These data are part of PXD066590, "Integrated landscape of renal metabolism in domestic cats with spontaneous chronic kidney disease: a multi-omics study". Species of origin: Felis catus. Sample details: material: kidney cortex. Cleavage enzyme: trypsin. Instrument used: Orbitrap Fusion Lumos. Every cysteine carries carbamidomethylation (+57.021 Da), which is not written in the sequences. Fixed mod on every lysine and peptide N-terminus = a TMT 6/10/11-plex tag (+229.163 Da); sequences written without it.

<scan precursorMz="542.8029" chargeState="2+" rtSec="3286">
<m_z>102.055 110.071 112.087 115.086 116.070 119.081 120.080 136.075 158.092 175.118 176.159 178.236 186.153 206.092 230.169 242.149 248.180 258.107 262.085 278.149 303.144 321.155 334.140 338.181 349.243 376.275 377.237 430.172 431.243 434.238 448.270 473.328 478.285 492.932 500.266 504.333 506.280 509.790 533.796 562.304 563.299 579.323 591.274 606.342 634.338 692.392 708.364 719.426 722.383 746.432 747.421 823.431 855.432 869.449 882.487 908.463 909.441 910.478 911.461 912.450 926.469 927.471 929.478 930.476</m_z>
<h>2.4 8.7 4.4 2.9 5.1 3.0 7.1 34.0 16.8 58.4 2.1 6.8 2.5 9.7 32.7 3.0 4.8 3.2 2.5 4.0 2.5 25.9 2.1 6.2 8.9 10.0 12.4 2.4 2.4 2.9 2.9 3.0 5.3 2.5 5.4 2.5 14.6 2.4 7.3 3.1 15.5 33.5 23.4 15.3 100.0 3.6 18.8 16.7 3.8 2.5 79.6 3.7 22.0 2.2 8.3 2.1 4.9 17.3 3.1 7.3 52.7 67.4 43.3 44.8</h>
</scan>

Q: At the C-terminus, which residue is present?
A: Arginine (R)

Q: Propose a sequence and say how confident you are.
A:
1) FEGAIYR (0.99)

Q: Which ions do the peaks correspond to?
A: 175.118 y(1), 338.181 y(2), 579.323 y(5), 708.364 y(6), 377.237 b(1), 506.280 b(2), 563.299 b(3), 634.338 b(4), 747.421 b(5), 910.478 b(6), 158.092 y(1)-NH3, 321.155 y(2)-NH3, 434.238 y(3)-NH3, 349.243 a(1), 478.285 a(2), 606.342 a(4), 719.426 a(5), 882.487 a(6), 533.796 parent-H2O++, 242.149 GAI internal, 258.107 EGA internal, 102.055 imm E, 112.087 imm R-NH3, 120.080 imm F, 136.075 imm Y, 230.169 tag ion

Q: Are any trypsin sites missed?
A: None.

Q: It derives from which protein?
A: Trifunctional purine biosynthetic protein adenosine-3 (GART, A0ABI7YY15), residues 412 to 418.

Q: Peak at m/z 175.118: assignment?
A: mz=175.118; ion=y(1); description=the last residue (R), charge 1+